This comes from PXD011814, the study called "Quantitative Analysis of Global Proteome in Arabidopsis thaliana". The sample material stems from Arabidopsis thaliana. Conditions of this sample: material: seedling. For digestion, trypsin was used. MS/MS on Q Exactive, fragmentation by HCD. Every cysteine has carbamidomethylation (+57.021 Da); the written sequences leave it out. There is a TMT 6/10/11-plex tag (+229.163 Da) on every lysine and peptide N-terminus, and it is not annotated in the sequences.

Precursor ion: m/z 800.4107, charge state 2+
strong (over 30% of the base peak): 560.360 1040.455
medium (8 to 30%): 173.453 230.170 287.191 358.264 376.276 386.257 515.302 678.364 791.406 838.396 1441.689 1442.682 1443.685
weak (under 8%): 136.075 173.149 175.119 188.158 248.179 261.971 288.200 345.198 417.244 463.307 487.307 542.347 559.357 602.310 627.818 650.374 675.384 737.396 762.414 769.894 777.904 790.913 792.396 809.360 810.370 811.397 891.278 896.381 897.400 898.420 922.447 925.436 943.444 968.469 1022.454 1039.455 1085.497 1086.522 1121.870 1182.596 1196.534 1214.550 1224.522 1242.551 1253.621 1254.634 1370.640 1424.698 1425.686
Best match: GVEYCSDPSK (confidence 0.99)
Error: +3.3 ppm | Explained intensity: 64% | Measured neutral mass: 1598.807 Da
Fragment matches: 136.075 [Imm-Y] | 230.170 [tag ion] | 287.191 [b1] | 358.264 [a2] | 376.276 [y1] | 386.257 [b2] | 463.307 [y2] | 487.307 [a3] | 515.302 [b3] | 542.347 [y3-18] | 560.360 [y3] | 650.374 [a4] | 675.384 [y4] | 678.364 [b4] | 762.414 [y5] | 791.406 [parent-18^2] | 838.396 [b5] | 922.447 [y6] | 925.436 [b6] | 1022.454 [b7-18] | 1040.455 [b7] | 1085.497 [y7] | 1196.534 [y8-18] | 1214.550 [y8] | 1224.522 [b9]